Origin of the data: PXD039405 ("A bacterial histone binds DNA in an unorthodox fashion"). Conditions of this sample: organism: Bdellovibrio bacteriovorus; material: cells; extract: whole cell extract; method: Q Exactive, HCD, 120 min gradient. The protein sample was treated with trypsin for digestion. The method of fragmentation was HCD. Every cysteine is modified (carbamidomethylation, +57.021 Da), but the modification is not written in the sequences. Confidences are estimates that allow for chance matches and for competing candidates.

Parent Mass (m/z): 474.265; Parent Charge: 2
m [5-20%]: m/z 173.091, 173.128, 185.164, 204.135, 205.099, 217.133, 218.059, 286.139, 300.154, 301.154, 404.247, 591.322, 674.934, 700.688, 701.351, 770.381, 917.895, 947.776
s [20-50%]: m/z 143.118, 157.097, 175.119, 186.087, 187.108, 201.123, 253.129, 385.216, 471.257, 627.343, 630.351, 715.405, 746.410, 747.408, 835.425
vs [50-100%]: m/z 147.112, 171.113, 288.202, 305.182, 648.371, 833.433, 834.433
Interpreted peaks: 143.118 -> a2, 147.112 -> y1, 171.113 -> b2, 187.108 -> y2-NH3, 204.135 -> y2, 300.154 -> b3, 305.182 -> y3, 404.247 -> y4, 630.351 -> y6-H2O, 648.371 -> y6, 834.433 -> y8
Suggested sequence: LGEPFVTGK
Confidence: confident
Not ruled out: none
Elemental formula: C44H70N10O13; Intensity explained: 38%; From protein: histidine kinase (B9G79_02620, A0A1Z3N4Z2); Position in protein: 354-362; Taxon: Bdellovibrio bacteriovorus; Order not fixed by the main ion series: P4-F5